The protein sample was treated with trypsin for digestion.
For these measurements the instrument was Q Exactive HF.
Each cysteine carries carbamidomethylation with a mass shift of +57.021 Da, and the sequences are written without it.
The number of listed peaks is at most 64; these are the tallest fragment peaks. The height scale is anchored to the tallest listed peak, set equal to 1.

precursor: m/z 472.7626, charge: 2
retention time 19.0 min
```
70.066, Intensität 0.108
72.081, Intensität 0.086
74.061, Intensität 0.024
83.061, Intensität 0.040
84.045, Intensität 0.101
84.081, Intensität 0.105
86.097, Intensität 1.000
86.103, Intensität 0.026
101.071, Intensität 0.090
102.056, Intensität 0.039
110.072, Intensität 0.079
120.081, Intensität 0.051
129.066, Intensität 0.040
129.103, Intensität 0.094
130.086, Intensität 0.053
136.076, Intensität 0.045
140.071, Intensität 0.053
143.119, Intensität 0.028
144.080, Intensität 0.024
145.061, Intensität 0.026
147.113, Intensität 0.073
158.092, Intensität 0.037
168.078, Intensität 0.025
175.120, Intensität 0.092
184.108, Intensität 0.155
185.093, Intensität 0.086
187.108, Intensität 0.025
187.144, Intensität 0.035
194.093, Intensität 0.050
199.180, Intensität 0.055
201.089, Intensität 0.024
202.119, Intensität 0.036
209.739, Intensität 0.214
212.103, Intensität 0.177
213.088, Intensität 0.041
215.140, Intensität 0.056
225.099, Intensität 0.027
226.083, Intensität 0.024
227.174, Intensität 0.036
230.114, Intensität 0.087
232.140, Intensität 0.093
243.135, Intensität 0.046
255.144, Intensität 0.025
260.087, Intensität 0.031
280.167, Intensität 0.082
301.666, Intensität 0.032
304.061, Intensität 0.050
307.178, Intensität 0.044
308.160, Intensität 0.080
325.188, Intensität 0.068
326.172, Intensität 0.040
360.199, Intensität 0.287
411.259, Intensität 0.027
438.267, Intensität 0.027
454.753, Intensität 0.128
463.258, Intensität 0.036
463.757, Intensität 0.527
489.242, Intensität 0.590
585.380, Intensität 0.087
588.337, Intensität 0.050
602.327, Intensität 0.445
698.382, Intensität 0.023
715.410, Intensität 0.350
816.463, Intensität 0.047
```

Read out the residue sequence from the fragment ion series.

A precursor at m/z 472.7626 with charge 2+ means a neutral mass of 943.511 Da.

From a start of water plus a proton (19.018), the y ions read from the C-terminal end:
y1 175.120: +156.102 = R
y2 232.140: +57.020 = G
y3 360.199: +128.059 = Q
y4 489.242: +129.043 = E
y5 602.327: +113.085 = L/I
y6 715.410: +113.083 = L/I
y7 816.463: +101.053 = T
MH+ minus the last y ion: 128.05 = Q

Result: QTLLEQGR, 943.509 Da (calculated). The mass differences alone cannot distinguish L from I.

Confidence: confident, 99%
Assignments: 175.120 is y1, 232.140 is y2, 360.199 is y3, 489.242 is y4, 602.327 is y5, 301.666 is y5^2, 715.410 is y6, 816.463 is y7, 230.114 is b2, 158.092 is y1-NH3, 698.382 is y6-NH3, 212.103 is b2-H2O, 213.088 is b2-NH3, 325.188 is b3-H2O, 326.172 is b3-NH3, 438.267 is b4-H2O, 101.071 is a1, 202.119 is a2, 463.757 is precursor-H2O^2, 187.144 is int TL-CO, 199.180 is int LL-CO, 215.140 is int TL, 227.174 is int LL, 243.135 is int LE, 74.061 is Imm-T, 84.045 is Imm-E-H2O, 86.097 is Imm-L/I, 102.056 is Imm-E